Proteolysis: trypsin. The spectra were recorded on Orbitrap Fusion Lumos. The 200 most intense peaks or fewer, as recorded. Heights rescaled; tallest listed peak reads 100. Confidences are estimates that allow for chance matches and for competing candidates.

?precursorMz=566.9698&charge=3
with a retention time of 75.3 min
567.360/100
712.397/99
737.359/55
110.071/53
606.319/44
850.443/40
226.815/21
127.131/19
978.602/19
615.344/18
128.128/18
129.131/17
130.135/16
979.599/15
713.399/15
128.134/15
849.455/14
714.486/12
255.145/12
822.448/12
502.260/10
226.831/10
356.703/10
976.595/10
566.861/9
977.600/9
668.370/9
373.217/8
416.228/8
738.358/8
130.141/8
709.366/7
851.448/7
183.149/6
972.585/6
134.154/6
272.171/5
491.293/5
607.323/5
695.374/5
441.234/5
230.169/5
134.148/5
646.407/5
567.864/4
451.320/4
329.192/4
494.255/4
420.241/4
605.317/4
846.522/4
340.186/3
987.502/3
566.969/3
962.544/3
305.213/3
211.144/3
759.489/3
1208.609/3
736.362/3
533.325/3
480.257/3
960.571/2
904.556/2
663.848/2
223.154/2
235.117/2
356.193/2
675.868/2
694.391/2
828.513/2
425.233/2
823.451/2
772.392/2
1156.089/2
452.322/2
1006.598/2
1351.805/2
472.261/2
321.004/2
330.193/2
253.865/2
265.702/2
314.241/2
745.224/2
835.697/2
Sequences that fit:
1) [TMTpro]-WN[Deamidated]MLHPLETPR	99%
Modifications: a TMTpro tag on the N-terminus and deamidation on N2; Formula: C71[13C]7H120N18[15N]2O20S; Calculated mass: 1697.8884 Da; Mass error: -0.5 ppm; Share of listed intensity explained: 67%; Bonds covered: 9 of 10; Measured neutral mass: 1697.888 Da; Residues whose order the peaks leave open: P10-R11
Annotation:
272.171,y2 +PR
373.217,y3 +T
502.260,y4 +E
615.344,y5 +L
712.397,y6 +P
356.703,y6^2
849.455,y7 +H
425.233,y7^2
962.544,y8 +L
1208.609,y10 +N[Deamidated]M
491.293,b1 +[TMTpro]-W
606.319,b2 +N[Deamidated]
737.359,b3 +M
850.443,b4 +L
987.502,b5 +H
494.255,b5^2
663.848,b8^2 +PLE
255.145,y2-17
356.193,y3-17
694.391,y6-18
695.374,y6-17
416.228,y7-18^2
709.366,a3
822.448,a4
566.969,p^3
183.149,internal PL-28
211.144,internal PL
235.117,internal HP
340.186,internal PLE
441.234,internal PLET
110.071,H immonium
305.213,tag ion
127.131,reporter ion
128.128,reporter ion
128.134,reporter ion
129.131,reporter ion
130.135,reporter ion
130.141,reporter ion
134.148,reporter ion
134.154,reporter ion
607.323,b2+i
713.399,y6+i
738.358,b3+i
823.451,a4+i
851.448,b4+i